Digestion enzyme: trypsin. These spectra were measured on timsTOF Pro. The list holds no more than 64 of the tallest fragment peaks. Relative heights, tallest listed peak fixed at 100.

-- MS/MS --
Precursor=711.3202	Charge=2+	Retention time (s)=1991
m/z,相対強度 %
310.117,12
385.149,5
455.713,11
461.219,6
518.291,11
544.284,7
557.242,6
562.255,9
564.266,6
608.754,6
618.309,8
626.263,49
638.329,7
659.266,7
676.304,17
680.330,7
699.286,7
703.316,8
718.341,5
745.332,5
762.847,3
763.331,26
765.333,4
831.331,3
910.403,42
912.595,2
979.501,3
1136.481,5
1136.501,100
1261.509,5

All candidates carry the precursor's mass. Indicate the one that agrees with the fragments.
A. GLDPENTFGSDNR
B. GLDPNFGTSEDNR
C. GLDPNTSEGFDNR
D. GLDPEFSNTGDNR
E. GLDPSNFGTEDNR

It is D, GLDPEFSNTGDNR. b and y ions matched to peaks: 4 for A, 2 for B, 2 for C, 8 for D and 2 for E.

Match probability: 0.99
Peak assignments: y4 461.22; y5 562.26; y6 676.30; y7 763.33; y8 910.40; y8++ 455.71; y10 1136.50; y11++ 626.26; y6-NH3 659.27; y7-H2O 745.33